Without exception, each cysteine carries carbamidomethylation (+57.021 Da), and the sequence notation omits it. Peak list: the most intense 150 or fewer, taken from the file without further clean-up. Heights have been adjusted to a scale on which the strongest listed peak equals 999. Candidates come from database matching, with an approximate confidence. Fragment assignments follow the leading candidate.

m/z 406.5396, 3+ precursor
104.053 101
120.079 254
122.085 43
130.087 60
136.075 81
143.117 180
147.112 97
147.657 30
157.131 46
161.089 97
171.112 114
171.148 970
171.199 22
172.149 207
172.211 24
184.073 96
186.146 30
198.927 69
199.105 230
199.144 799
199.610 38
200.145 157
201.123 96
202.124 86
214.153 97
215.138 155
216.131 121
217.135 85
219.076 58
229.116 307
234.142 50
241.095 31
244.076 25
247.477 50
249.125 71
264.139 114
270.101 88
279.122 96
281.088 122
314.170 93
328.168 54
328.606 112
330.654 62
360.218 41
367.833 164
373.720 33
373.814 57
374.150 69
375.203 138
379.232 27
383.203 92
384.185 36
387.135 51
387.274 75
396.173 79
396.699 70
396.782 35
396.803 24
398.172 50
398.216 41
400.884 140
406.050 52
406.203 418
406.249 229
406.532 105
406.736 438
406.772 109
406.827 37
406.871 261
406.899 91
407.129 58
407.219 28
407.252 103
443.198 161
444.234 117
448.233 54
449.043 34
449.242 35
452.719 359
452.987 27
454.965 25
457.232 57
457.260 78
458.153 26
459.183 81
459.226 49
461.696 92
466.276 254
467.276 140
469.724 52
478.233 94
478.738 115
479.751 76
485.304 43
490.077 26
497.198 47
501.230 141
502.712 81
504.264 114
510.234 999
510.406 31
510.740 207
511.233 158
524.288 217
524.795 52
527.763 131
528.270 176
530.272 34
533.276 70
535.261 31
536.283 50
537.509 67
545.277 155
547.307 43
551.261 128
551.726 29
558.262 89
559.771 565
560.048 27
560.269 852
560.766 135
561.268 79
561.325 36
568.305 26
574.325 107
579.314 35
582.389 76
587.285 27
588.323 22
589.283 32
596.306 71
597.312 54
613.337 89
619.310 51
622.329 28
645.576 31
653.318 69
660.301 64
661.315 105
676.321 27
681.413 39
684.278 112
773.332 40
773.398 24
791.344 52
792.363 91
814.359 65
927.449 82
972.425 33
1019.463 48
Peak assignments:
510.234 → y9++
171.148 → a2
199.144 → b2
559.771 → y10++
452.719 → y8++
172.149 → a2 13C
510.740 → y9++ 13C
200.145 → b2 13C
501.230 → y9-H2O++
551.261 → y10-NH3++
216.131 → y2-H2O
104.053 → imm M
147.112 → y1
478.233 → y9-CH4SO++
314.170 → b3
396.173 → y7++
660.301 → y6
330.654 → y6++
130.087 → y1-NH3
791.344 → y7
234.142 → y2
459.226 → internal VDLM
1019.463 → y9
773.332 → y7-H2O
589.283 → y5
Best hit: VVDLMAHM(+15.99)ASK
Reliability: 0.95
Mods: oxidation on M8
Precursor mass error: +2.1 ppm
Intensity explained: 33%
Bonds covered: 8 of 10
Neutral mass: 1216.597 Da
Order not shown by the fragments: H7-A9

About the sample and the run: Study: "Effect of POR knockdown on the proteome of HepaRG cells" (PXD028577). The sample material stems from Homo sapiens. The peptides result from digestion with trypsin. Instrument = 6550 iFunnel Q-TOF LC/MS.